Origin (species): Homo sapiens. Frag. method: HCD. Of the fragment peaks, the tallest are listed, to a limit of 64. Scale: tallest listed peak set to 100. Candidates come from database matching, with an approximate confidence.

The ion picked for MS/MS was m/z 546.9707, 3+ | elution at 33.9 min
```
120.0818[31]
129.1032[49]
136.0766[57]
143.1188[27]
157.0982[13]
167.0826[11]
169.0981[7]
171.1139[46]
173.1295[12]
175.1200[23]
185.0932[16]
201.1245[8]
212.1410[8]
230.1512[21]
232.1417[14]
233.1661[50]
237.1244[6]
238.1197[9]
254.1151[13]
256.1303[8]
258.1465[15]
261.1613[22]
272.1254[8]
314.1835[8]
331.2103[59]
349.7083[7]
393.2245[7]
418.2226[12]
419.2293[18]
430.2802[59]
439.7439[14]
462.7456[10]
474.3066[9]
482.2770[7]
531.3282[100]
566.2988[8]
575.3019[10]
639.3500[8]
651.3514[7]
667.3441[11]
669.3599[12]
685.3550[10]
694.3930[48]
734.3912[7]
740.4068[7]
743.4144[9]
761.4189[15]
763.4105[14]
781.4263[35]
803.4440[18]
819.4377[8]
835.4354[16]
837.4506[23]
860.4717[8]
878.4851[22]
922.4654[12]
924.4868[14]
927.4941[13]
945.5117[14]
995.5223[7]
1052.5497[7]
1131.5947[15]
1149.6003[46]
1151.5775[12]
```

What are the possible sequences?
IFTKPSSPSYTVVGR
Probability correct: 0.99

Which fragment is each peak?
120.0818 (imm F), 129.1032 (int(VG-CO)), 136.0766 (imm Y), 157.0982 (int(VG)), 167.0826 (int(PS-H2O)), 173.1295 (int(TV-CO)), 175.1200 (y1), 185.0932 (int(PS)), 201.1245 (int(TV)), 212.1410 (int(TK-H2O)), 230.1512 (int(TK)), 232.1417 (y2), 233.1661 (a2), 254.1151 (int(PSS-H2O)), 261.1613 (b2), 272.1254 (int(PSS)), 314.1835 (y3-NH3), 331.2103 (y3), 430.2802 (y4), 439.7439 (y8 2+), 531.3282 (y5), 566.2988 (y11-H2O 2+), 575.3019 (y11 2+), 639.3500 (y12 2+), 694.3930 (y6), 743.4144 (b7-H2O), 761.4189 (b7), 763.4105 (y14 2+), 781.4263 (y7), 860.4717 (y8-H2O), 878.4851 (y8), 927.4941 (b9-H2O), 945.5117 (b9), 1052.5497 (y10), 1131.5947 (y11-H2O), 1149.6003 (y11)

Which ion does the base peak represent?
The peak at m/z 531.3282 comes from y5, that is, the last 5 residues (TVVGR), charge 1+.

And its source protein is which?
Protein CIMAP1D (CIMAP1D, Q3SX64), residues 174 to 188.

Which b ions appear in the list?
b2, b7 and b9.

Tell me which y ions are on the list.
y1, y2, y3, y4, y5, y6, y7, y8, y10, y11, y12 and y14.